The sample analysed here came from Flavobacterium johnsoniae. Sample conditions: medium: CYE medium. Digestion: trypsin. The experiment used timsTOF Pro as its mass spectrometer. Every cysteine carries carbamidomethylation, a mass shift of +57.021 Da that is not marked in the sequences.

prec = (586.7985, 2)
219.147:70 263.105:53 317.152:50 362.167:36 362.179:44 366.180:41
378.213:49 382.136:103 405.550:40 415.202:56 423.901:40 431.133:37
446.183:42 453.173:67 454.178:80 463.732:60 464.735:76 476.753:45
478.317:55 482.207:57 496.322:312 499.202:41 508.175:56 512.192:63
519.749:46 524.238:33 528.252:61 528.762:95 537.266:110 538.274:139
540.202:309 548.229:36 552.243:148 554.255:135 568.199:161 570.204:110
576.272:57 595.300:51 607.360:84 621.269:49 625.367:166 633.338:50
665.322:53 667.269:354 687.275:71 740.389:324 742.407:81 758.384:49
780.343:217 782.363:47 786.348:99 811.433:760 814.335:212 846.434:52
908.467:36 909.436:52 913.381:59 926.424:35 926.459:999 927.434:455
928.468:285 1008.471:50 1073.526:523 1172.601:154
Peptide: VFDADEHVLK
Confidence: firm
Other possibilities: n/a
Formula: C53H81N13O17; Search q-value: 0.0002
Marked peaks:
- 926.459: y8
- 811.433: y7
- 1073.526: y9
- 740.389: y6
- 496.322: y4
- 814.335: b7
- 625.367: y5
- 537.266: y9^2+
- 382.136: int DEH
- 607.360: y5-H2O
- 219.147: a2
- 453.173: int ADEH
- 528.252: y9-H2O^2+
- 463.732: y8^2+
- 415.202: b4-H2O
- 909.436: y8-NH3
- 1008.471: b9-H2O
- 362.167: b3
- 548.229: b5